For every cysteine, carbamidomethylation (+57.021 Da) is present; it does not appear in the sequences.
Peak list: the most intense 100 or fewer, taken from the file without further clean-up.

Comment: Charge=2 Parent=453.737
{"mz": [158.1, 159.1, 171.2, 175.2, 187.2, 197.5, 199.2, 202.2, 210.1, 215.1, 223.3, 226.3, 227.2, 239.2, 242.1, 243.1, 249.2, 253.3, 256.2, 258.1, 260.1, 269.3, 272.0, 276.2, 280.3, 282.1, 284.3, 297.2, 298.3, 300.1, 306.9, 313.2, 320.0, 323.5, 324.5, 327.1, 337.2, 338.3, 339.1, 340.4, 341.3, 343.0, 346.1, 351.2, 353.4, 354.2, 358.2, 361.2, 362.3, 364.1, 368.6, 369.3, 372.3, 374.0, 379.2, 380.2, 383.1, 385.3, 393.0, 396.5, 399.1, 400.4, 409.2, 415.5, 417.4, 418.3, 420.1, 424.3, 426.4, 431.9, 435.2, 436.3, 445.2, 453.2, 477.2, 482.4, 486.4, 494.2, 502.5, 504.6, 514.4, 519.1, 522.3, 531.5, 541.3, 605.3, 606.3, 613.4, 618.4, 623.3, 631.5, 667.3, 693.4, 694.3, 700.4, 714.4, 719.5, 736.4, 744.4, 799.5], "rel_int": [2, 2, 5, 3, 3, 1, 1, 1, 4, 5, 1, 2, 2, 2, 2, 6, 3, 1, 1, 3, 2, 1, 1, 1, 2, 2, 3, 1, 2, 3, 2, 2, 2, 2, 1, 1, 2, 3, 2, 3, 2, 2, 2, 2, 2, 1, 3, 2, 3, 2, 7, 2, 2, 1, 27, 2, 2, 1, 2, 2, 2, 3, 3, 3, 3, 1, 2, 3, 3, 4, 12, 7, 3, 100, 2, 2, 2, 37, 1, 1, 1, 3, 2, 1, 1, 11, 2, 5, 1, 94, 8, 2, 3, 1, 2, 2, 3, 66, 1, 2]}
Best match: GLIEDFGR [very high]
Mods: none; Theoretical neutral mass: 905.4607 Da; Intensity explained: 45%; Stretches of unproven order: G1-L2, F6-G7
Annotated peaks:
175.2 → y1
379.2 → y3
494.2 → y4
623.3 → y5
736.4 → y6
171.2 → b2
284.3 → b3
215.1 → y2-NH3
477.2 → y4-NH3
605.3 → y5-H2O
714.4 → b7-H2O
380.2 → y3+i

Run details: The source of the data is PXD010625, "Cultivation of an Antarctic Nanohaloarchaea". Recorded for this sample: run type: fraction series; organism: Candidatus Nanohaloarchaeum antarcticus with Halorubrum lacusprofundi (enrichment co-culture); material: cells (whole cell protein extract); extract: SDS-PAGE gel slice, in-gel trypsin digest; fraction: gel slice 175-315 kDa. Proteins were cut into peptides with trypsin. The instrument in this experiment was Orbitrap Fusion Lumos. Expect fragment mass errors of up to 0.5 m/z.